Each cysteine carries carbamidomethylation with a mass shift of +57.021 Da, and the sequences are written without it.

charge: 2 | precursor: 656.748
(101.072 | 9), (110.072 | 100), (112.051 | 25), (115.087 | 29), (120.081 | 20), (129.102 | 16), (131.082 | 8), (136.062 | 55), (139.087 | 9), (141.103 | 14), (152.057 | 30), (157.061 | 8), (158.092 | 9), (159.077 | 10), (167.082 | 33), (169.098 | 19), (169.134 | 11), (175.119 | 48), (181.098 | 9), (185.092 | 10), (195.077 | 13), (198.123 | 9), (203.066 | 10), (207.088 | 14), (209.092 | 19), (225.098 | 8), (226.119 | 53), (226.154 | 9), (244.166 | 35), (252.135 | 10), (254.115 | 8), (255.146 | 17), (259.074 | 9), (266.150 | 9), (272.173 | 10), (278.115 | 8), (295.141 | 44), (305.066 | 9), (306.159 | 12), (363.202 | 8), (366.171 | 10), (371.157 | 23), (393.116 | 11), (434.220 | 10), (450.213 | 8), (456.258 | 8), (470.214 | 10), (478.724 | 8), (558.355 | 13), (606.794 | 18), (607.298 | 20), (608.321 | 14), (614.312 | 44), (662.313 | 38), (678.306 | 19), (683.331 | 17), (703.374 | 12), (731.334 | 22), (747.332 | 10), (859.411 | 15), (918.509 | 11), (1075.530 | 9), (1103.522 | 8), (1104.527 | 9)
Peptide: [Gln->pyro-Glu]-QM[Oxidation]PQS[Phospho]PMQMR, fairly high, 90%
Mods: cyclisation to pyroglutamate on the N-terminus, oxidation on M2 and phosphorylation on S5; Molecular formula: C49H82N15O19PS3; Explained intensity: 16%; Backbone bonds with an ion: 5 of 9; From protein: Transcription factor vib-1 (vib-1, Q9C2N1); Residues: 399-408; Taxon: Neurospora crassa; Precursor neutral mass: 1311.481 Da; Order not fixed by the main ion series: Q1-M2, P3-S5, P6-M7
Fragment assignments: 101.07 = imm Q, 158.09 = y1-NH3, 175.12 = y1, 195.08 = b2-CH4SO, 259.07 = b2, 306.16 = y2, 366.17 = y6-H3PO4++, 434.22 = y3, 478.72 = y8-H3PO4++, 662.31 = y5, 731.33 = y6-H3PO4

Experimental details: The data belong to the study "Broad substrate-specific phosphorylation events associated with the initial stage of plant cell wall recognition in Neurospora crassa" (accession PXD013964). The sample under study is from Neurospora crassa. Sample conditions: strain: FGSC 2489; genotype: wild type; medium: Vogel's salts, pre-grown on 2% sucrose; treatment: D-xylose; dose: 2 mM; time: 2 minute; extract: IMAC phosphopeptide enrichment. Proteolytic enzyme: trypsin. Which instrument? Q Exactive.